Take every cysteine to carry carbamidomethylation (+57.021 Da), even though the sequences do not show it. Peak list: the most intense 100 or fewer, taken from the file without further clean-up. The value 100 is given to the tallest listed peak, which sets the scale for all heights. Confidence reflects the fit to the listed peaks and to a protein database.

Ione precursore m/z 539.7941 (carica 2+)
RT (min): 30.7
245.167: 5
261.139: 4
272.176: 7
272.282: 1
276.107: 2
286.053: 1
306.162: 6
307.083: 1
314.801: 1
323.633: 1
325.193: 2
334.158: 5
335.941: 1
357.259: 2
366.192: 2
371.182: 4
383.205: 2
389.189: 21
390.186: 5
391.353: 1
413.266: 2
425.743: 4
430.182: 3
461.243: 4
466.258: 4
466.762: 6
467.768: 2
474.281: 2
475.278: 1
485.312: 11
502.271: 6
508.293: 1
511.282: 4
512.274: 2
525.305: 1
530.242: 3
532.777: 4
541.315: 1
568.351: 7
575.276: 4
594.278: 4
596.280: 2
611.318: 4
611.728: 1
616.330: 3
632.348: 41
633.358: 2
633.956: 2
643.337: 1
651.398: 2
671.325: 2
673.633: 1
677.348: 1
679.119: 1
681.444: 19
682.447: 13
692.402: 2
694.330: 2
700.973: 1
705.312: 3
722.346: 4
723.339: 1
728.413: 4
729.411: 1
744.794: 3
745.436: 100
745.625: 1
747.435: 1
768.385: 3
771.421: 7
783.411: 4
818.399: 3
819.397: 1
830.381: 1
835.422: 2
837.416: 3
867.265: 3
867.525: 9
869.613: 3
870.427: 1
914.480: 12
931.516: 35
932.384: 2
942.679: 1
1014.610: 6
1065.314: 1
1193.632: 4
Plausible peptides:
- FWIM[+15.9949]QLPK: 98%
Modified residues: oxidation on M4
Calculated mass: 1077.5681 Da
Precursor mass error: +5.1 ppm
Matched intensity: 60%
Cleavages seen: 6 of 7
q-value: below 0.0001
Fragment annotation: 745.436 is y(6); 632.348 is y(5); 931.516 is y(7); 389.189 is int(IM[+15.9949]Q); 914.480 is y(7)-NH3; 485.312 is y(4); 771.421 is b(6)-CH4SO; 568.351 is y(5)-CH4SO; 306.162 is a(2); 502.271 is int(IM[+15.9949]QL); 334.158 is b(2); 594.278 is b(4); 466.258 is y(7)(2+); 728.413 is y(6)-NH3; 722.346 is b(5); 818.399 is b(6)-NH3; 705.312 is b(5)-NH3; 835.422 is b(6); 819.397 is b(6)-NH3+i; 729.411 is y(6)-NH3+i

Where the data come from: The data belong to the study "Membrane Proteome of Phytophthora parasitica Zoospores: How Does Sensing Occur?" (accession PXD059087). Sampled organism(s): Phytophthora nicotianae. Experimental condition: material: zoospore flagella membrane fraction; time: zoospore stage; medium: V8 liquid medium, then 2% water agar for 7 days, zoospores released in water; extract: membrane-enriched (Mem-PER), SDS-PAGE gel band in-gel tryptic digest. The proteins underwent trypsin digestion. Instrument of acquisition: timsTOF Pro.